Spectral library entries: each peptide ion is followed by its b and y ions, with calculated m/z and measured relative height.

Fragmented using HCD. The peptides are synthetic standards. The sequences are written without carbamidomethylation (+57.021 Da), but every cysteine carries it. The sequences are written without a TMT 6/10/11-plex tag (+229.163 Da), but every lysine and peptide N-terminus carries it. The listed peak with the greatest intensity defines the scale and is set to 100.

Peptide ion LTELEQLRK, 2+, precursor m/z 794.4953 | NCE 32
  (343.254) 70 b(1)
  (376.276) 100 y(1)
  (387.263) 14 y(4)++
  (444.302) 18 b(2)
  (508.327) 23 y(6)++
  (573.345) 43 b(3)
  (606.861) 25 b(8)++
  (623.372) 9 y(8)++
  (686.429) 20 b(4)
  (815.471) 34 b(5)
  (902.562) 14 y(5)
  (943.530) 14 b(6)
  (1015.646) 25 y(6)
  (1056.614) 7 b(7)
  (1144.689) 9 y(7)
  (1212.715) 25 b(8)
  (1245.736) 59 y(8)

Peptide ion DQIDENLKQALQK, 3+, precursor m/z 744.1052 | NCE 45
  (345.197) 100 b(1)
  (376.276) 44 y(1)
  (473.256) 57 b(2)
  (504.334) 20 y(2)
  (586.340) 13 b(3)
  (617.418) 12 y(3)
  (688.456) 12 y(4)
  (700.953) 1 y(8)++
  (701.367) 41 b(4)
  (707.901) 6 b(8)++
  (765.474) 1 y(9)++
  (771.930) 5 b(9)++
  (807.449) 2 b(10)++
  (816.514) 6 y(5)
  (830.409) 13 b(5)
  (944.452) 19 b(6)
  (1057.536) 8 b(7)
  (1173.772) 1 y(6)

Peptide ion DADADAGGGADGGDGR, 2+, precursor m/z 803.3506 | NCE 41
  (175.119) 12 y(1)
  (232.140) 100 y(2)
  (345.197) 32 b(1)
  (347.167) 3 y(3)
  (404.189) 2 y(4)
  (416.234) 9 b(2)
  (461.210) 70 y(5)
  (531.261) 47 b(3)
  (576.237) 3 y(6)
  (602.298) 9 b(4)
  (647.274) 1 y(7)
  (704.296) 2 y(8)
  (717.325) 48 b(5)
  (761.317) 3 y(9)
  (788.362) 9 b(6)
  (818.339) 6 y(10)
  (845.384) 7 b(7)
  (889.376) 29 y(11)
  (902.405) 6 b(8)
  (959.427) 8 b(9)
  (1004.403) 3 y(12)
  (1030.464) 2 b(10)
  (1075.440) 13 y(13)
  (1145.491) 6 b(11)
  (1190.467) 2 y(14)
  (1202.512) 1 b(12)
  (1261.504) 6 y(15)
  (1374.561) 2 b(14)
  (1431.582) 1 b(15)

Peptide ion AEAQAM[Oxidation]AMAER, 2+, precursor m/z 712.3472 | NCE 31
  (175.119) 100 y(1)
  (301.207) 45 b(1)
  (304.162) 6 y(2)
  (375.199) 10 y(3)
  (430.250) 65 b(2)
  (501.287) 23 b(3)
  (506.239) 8 y(4)
  (577.276) 16 y(5)
  (629.346) 36 b(4)
  (700.383) 32 b(5)
  (724.312) 7 y(6)
  (795.349) 10 y(7)
  (847.418) 10 b(6)
  (918.455) 11 b(7)
  (923.407) 5 y(8)
  (994.444) 19 y(9)
  (1049.496) 8 b(8)
  (1123.487) 12 y(10)
  (1249.575) 17 b(10)